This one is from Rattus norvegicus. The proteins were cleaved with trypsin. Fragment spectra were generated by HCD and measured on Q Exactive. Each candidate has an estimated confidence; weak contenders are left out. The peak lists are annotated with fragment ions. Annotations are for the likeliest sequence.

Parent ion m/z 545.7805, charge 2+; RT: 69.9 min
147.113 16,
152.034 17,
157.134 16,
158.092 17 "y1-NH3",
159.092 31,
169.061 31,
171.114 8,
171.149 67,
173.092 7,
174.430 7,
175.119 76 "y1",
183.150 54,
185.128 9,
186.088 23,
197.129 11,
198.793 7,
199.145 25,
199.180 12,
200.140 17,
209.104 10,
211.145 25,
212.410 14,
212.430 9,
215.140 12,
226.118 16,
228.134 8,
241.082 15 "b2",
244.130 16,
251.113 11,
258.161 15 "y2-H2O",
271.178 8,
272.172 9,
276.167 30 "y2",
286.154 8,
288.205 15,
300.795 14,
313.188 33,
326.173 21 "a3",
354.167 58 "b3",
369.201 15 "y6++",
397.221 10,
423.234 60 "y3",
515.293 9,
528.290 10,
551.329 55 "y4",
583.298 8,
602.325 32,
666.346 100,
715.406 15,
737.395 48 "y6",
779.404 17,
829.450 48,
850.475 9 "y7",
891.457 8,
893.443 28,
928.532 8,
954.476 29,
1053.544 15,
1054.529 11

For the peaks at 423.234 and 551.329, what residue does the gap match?
The step is 128.095; lysine (K) has residue mass 128.095 and matches it.

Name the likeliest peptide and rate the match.
(-17.03)-QELADKFTR
P(correct): 99%

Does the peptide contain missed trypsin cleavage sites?
1 missed, following K6.

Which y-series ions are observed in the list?
y1, y2, y3, y4, y6 and y7.

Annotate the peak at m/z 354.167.
m/z 354.167, ion b3, the first 3 residues (QEL), charge 1+.

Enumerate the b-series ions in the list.
b2 and b3.